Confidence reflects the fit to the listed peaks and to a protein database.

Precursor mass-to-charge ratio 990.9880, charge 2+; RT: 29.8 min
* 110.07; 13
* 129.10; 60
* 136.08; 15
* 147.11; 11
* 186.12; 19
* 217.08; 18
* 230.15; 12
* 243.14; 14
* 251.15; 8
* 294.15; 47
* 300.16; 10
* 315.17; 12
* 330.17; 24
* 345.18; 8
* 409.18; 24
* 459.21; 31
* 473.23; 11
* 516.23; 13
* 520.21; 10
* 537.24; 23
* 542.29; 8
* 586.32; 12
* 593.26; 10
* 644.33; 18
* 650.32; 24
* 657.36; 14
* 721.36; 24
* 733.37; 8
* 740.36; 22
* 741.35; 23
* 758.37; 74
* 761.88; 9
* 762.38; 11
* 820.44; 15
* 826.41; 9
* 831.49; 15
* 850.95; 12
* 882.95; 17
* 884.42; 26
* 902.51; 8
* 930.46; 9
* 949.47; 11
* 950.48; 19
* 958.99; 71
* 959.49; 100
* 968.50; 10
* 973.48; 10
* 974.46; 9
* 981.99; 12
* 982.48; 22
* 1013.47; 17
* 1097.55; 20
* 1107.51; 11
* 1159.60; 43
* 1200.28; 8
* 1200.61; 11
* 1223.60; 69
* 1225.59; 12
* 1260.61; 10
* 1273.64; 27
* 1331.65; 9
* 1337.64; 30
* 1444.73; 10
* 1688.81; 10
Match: TDLEGKNPLEYALQDM[Oxidation]K - 99%
Modifications: oxidation on M16
Molecular formula: C85H137N21O31S
Calculated mass: 1979.9510 Da
Precursor mass error: +5.3 ppm
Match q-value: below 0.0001
Species: Methanococcus maripaludis
Neutral mass: 1979.961 Da
Order not shown by the fragments: T1-D2, P8-L9
Fragment annotation: 129.10 is y1-H2O, 136.08 is imm Y, 147.11 is y1, 186.12 is int(GK), 217.08 is b2, 230.15 is y2-CH4SO, 243.14 is int(LE), 294.15 is y2, 315.17 is int(EGK), 330.17 is b3, 345.18 is y3-CH4SO, 409.18 is y3, 459.21 is b4, 473.23 is y4-CH4SO, 516.23 is b5, 520.21 is y4-NH3, 537.24 is y4, 586.32 is y5-CH4SO, 644.33 is b6, 650.32 is y5, 657.36 is y6-CH4SO, 721.36 is y6, 733.37 is y12 2+, 740.36 is b7-H2O, 741.35 is b7-NH3, 758.37 is b7, 761.88 is y13 2+, 762.38 is y13 2+ 13C, 826.41 is y14 2+, 850.95 is y15-CH4SO 2+, 882.95 is y15 2+, 884.42 is y7, 949.47 is y8-CH4SO, 958.99 is precursor-CH4SO 2+, 959.49 is precursor-CH4SO 2+ 13C, 968.50 is b9, 981.99 is precursor-H2O 2+, 982.48 is precursor-NH3 2+, 1013.47 is y8, 1097.55 is b10, 1159.60 is y10-CH4SO, 1223.60 is y10, 1260.61 is b11, 1273.64 is y11-CH4SO, 1331.65 is b12, 1337.64 is y11, 1444.73 is b13

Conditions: Species in the dataset: Nitratidesulfovibrio vulgaris str. Hildenborough and Methanococcus maripaludis S2. The peptides result from digestion with trypsin. The measurements used Orbitrap Exploris 480 as the mass spectrometer and HCD for fragmentation.